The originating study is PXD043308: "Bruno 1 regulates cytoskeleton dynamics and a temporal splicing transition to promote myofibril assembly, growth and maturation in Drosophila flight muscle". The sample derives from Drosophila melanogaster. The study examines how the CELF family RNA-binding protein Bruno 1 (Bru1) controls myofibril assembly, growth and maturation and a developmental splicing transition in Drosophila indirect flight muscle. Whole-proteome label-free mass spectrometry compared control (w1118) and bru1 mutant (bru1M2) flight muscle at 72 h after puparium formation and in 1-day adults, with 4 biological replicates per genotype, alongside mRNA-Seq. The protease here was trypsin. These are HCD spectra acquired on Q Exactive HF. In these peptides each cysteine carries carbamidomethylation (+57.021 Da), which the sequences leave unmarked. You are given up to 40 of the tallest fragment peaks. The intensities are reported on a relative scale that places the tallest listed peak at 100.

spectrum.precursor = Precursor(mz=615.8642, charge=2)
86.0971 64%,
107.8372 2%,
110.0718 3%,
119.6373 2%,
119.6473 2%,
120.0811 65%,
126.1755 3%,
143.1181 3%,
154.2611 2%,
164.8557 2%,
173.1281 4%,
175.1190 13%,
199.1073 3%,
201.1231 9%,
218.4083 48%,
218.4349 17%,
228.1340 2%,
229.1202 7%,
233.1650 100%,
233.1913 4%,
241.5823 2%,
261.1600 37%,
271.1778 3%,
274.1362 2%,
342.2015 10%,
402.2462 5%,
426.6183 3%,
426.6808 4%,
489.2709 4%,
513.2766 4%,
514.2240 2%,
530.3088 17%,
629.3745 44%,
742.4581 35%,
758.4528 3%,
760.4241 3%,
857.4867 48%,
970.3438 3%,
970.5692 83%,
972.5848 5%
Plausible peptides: {"FILDIVQNIR": "confident, 99%"}
Mass error: +0.5 ppm
Precursor neutral mass: 1229.714 Da
Fragment assignments:
86.0971 64% <immonium L/I>,
107.8372 2% <n/a>,
110.0718 3% <n/a>,
119.6373 2% <n/a>,
119.6473 2% <n/a>,
120.0811 65% <immonium F>,
126.1755 3% <n/a>,
143.1181 3% <n/a>,
154.2611 2% <n/a>,
164.8557 2% <n/a>,
173.1281 4% <n/a>,
175.1190 13% <y1>,
199.1073 3% <n/a>,
201.1231 9% <internal LD-CO>,
218.4083 48% <n/a>,
218.4349 17% <n/a>,
228.1340 2% <internal VQ>,
229.1202 7% <internal LD>,
233.1650 100% <a2>,
233.1913 4% <n/a>,
241.5823 2% <n/a>,
261.1600 37% <b2>,
271.1778 3% <y2-NH3>,
274.1362 2% <n/a>,
342.2015 10% <internal ILD>,
402.2462 5% <y3>,
426.6183 3% <n/a>,
426.6808 4% <n/a>,
489.2709 4% <b4>,
513.2766 4% <y4-NH3>,
514.2240 2% <n/a>,
530.3088 17% <y4>,
629.3745 44% <y5>,
742.4581 35% <y6>,
758.4528 3% <n/a>,
760.4241 3% <n/a>,
857.4867 48% <y7>,
970.3438 3% <n/a>,
970.5692 83% <y8>,
972.5848 5% <n/a>